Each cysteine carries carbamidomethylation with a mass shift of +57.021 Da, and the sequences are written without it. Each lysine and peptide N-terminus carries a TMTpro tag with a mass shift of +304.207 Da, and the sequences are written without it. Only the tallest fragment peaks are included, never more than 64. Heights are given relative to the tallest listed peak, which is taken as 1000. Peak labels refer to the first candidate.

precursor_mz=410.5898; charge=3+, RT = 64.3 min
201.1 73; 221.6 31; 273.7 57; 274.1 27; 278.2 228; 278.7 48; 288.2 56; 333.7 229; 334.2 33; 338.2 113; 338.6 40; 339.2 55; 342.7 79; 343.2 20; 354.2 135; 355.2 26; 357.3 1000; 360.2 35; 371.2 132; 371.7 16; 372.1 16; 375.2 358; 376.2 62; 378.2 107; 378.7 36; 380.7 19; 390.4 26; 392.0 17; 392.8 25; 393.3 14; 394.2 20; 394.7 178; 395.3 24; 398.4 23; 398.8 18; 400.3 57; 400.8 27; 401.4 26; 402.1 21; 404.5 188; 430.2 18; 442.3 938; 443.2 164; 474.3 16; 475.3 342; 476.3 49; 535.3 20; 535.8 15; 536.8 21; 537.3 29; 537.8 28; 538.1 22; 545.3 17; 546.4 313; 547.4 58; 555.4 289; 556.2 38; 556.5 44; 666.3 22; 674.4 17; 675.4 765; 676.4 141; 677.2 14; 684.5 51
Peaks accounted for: 442.3 y4 | 221.6 y4++ | 555.4 y5 +L | 278.2 y5++ | 684.5 y6 +E | 378.2 y7++ +A | 475.3 b2 +LG | 546.4 b3 +A | 675.4 b4 +E | 338.2 b4++ | 394.7 b5++ +L | 333.7 y6-H2O++ | 404.5 parent-H2O+++ | 443.2 y4 isotope | 476.3 b2 isotope | 547.4 b3 isotope | 676.4 b4 isotope
Likeliest peptide: LGAELPRAV
Estimated probability: 99%
Runners-up: none
Mods: only the fixed ones
Elemental formula: C49[13C]7H97N13[15N]2O15
Theoretical neutral mass: 1228.7464 Da
Explained intensity: 59%
Bond coverage: 4 of 8
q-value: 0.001
Species: Streptomyces formicae
Specificity: one end was not made by the enzyme
Residues whose order the peaks leave open: L1-G2, P6-V9

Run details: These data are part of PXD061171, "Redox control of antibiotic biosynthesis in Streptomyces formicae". The sample comes from Streptomyces formicae. Experimental condition: material: whole-cell biomass; medium: SFM agar; time: 5 days growth. The proteins had been digested by trypsin. The fragmentation method was CID, and the measurements were made on Orbitrap Eclipse. The fragment scans are low resolution (about ±0.5 m/z).